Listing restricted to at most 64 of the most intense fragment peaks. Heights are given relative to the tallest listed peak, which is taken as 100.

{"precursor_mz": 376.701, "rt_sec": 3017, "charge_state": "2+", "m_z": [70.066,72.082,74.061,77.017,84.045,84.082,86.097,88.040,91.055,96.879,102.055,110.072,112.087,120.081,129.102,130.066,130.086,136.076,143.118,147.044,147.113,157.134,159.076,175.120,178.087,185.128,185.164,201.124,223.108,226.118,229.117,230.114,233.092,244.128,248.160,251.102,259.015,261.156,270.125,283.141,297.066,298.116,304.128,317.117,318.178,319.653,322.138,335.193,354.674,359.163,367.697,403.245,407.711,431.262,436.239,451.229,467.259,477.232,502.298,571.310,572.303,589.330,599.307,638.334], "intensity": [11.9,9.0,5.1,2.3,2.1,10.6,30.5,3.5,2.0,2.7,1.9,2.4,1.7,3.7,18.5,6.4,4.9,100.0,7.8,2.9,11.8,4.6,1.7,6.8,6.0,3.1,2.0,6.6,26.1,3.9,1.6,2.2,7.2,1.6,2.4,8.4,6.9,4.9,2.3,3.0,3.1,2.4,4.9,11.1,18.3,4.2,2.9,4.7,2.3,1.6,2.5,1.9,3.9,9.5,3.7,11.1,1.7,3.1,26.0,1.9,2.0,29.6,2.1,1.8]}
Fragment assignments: 84.082: immonium K-NH3; 86.097: immonium L/I; 129.102: y1-H2O; 130.086: y1-NH3; 136.076: immonium Y; 147.113: y1; 157.134: internal-AI-CO; 159.076: internal-SA; 185.128: internal-AI; 223.108: a2; 233.092: b2-H2O; 244.128: y2-NH3; 251.102: b2; 261.156: y2; 304.128: b3-H2O; 318.178: y3; 322.138: b3; 367.697: precursor-H2O++; 431.262: y4; 502.298: y5; 572.303: y6-NH3; 589.330: y6
First choice: YSAIGNK (99%)
Modifications: none
Formula: C33H53N9O11
Calculated mass: 751.3865 Da
Cleavages seen: 6 of 6
Organism: Saccharomyces cerevisiae
Measured neutral mass: 751.387 Da

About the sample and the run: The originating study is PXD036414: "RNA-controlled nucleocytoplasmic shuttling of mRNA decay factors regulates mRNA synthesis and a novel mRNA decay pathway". organism=Saccharomyces cerevisiae. The study asks how nucleocytoplasmic shuttling of the yeast mRNA decay factor Xrn1, imported by the karyopherin Kap120 through two nuclear localization sequences, controls mRNA synthesis and decay. Proteomics runs profile the interactome of FLAG-tagged Xrn1 purified from yeast. Sample details: treatment: anti-FLAG pull-down (bait Xrn1-FLAG); extract: SDS-PAGE in-gel tryptic digest. Proteins were subjected to digestion with trypsin. Setup: Q Exactive, HCD.